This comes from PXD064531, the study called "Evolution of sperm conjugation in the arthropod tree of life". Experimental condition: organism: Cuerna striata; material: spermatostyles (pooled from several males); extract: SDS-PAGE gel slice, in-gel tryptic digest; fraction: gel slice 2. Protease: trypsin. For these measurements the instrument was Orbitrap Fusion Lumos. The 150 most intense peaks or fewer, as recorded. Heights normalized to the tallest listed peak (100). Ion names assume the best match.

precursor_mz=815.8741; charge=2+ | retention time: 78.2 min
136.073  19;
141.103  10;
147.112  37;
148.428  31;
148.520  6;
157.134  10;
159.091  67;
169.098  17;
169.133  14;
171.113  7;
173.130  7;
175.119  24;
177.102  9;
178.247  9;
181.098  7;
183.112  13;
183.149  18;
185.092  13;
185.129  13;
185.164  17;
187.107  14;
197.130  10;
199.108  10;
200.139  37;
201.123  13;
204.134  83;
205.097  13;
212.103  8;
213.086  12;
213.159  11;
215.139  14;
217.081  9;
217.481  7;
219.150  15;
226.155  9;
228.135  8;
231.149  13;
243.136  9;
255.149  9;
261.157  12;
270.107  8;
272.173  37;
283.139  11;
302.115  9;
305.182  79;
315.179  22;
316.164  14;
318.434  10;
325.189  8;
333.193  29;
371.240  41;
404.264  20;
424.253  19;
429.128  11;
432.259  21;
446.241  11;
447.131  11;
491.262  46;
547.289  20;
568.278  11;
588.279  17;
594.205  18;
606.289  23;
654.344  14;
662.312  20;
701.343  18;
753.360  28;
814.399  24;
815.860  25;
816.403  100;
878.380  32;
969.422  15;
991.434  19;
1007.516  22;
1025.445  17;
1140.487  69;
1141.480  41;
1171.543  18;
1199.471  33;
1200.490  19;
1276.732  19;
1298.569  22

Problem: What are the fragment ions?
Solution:
- y(1), 147.112
- y(2), 204.134
- y(3), 305.182
- y(4), 491.262
- y(5), 606.289
- y(6), 753.360
- y(8), 969.422
- y(10), 1199.471
- y(11), 1298.569
- b(3), 333.193
- b(4), 432.259
- b(5), 547.289
- b(6), 662.312
- b(8), 878.380
- b(9), 1025.445
- b(10), 1140.487
- y(2)-NH3, 187.107
- y(5)-H2O, 588.279
- b(2)-NH3, 169.098
- b(3)-H2O, 315.179
- b(3)-NH3, 316.164
- a(4), 404.264
- int. GF-CO, 177.102
- int. GF, 205.097
- int. SE, 217.081
- int. DW, 302.115
- imm. W, 159.091

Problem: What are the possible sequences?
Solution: KGFVDDSEFDWTGK (99%)

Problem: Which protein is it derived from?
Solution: non-specific serine/threonine protein kinase (g.38685, A0A1B6G843, Cuerna arida), residues 323 to 336 (not unique: other genes encoding it, 7).

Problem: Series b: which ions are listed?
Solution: b3, b4, b5, b6, b8, b9 and b10.